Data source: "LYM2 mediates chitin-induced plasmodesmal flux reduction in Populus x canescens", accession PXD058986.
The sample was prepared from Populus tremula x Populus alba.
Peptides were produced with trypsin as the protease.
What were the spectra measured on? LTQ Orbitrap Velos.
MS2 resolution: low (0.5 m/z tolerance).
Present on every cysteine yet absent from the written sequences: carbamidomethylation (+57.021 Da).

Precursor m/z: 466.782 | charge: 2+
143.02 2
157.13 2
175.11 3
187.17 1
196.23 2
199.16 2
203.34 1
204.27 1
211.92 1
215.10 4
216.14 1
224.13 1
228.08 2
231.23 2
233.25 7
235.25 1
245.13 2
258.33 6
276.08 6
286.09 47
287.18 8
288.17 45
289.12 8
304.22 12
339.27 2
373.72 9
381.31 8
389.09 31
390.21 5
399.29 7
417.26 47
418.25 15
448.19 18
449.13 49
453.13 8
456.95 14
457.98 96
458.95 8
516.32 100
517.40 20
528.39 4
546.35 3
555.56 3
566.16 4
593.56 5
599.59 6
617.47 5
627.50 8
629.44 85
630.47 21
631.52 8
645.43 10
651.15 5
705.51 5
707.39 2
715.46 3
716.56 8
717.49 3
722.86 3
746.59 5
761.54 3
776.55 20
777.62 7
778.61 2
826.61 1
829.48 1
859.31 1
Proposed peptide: (+27.99)-KFLVELR
Certainty: likely
Next best: K(+27.99)FLVELR - long shot
These differ only in where the modification sits.
What each peak is for the first candidate: 175.11 (y1), 286.09 (b2-H2O), 288.17 (y2), 304.22 (b2), 389.09 (y6++ or a3), 417.26 (y3 or b3), 457.98 (precursor-H2O++), 516.32 (y4), 517.40 (y4 iso1), 627.50 (b5-H2O), 629.44 (y5), 630.47 (y5 iso1), 645.43 (b5), 776.55 (y6), 777.62 (y6 iso1)